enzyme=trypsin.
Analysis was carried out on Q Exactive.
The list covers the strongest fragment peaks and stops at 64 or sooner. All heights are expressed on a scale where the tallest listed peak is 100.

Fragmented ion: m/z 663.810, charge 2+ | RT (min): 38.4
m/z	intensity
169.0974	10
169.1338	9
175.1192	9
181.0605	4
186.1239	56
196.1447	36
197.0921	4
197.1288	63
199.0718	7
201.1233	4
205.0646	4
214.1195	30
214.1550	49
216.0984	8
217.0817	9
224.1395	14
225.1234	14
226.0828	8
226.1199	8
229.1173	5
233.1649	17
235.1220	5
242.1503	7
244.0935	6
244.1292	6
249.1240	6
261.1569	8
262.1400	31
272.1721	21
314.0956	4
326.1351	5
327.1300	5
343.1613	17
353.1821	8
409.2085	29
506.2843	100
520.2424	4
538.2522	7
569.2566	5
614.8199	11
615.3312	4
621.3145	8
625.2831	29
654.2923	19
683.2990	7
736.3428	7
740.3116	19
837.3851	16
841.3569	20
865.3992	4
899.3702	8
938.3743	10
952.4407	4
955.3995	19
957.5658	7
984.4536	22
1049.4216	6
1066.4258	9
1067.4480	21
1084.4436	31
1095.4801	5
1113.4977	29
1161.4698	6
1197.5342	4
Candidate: NVEFTDDPHPR - 99%
Elemental formula: C57H83N17O20 | Explained intensity: 34% | Cleavages seen: 8 of 10 | Precursor neutral mass: 1325.605 Da | Cleavage: one end was not made by the enzyme | Residues whose order the peaks leave open: N1-V2, P8-H9
Peaks accounted for:
m/z 175.1192: y(1)
m/z 272.1721: y(2)
m/z 506.2843: y(4)
m/z 621.3145: y(5)
m/z 736.3428: y(6)
m/z 837.3851: y(7)
m/z 984.4536: y(8)
m/z 1113.4977: y(9)
m/z 214.1195: b(2)
m/z 343.1613: b(3)
m/z 1095.4801: y(9)-H2O
m/z 197.0921: b(2)-NH3
m/z 326.1351: b(3)-NH3
m/z 186.1239: a(2)